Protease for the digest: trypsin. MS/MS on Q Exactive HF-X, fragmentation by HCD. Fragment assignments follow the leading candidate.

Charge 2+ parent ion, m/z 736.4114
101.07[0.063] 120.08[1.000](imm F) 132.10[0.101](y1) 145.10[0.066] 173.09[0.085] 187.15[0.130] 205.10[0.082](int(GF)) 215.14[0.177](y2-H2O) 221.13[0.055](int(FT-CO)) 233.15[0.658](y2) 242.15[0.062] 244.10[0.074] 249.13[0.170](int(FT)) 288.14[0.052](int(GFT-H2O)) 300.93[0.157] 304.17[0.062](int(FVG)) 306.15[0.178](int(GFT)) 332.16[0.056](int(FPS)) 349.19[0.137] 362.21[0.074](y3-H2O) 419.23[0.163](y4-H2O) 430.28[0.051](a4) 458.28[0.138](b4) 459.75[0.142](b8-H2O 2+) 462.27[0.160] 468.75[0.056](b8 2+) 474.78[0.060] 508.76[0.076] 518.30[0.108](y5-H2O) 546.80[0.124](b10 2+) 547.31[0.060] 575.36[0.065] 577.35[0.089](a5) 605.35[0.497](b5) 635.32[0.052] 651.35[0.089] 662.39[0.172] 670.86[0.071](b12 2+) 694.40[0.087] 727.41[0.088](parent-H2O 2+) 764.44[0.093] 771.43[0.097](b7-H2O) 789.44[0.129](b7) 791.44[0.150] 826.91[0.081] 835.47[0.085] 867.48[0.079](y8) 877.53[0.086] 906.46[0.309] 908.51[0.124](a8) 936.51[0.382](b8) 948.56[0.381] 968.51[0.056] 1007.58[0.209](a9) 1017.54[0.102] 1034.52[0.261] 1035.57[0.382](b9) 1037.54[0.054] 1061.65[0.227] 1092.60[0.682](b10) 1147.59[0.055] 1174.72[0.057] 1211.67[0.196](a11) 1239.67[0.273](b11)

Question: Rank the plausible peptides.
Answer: RSTIFPSFVGFTI
Confidence: 99%

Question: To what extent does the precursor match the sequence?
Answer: The m/z should be 736.4008 in theory, so the error is +14.4 ppm.

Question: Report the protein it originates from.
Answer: Small ribosomal subunit protein uS19 (rpsS, A0AB35FZX3, Leuconostoc gelidum), residues 37 to 49.

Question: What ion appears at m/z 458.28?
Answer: m/z 458.28 represents b4, namely the first 4 residues (RSTI), charge 1+.

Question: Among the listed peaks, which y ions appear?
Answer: y1, y2 and y8.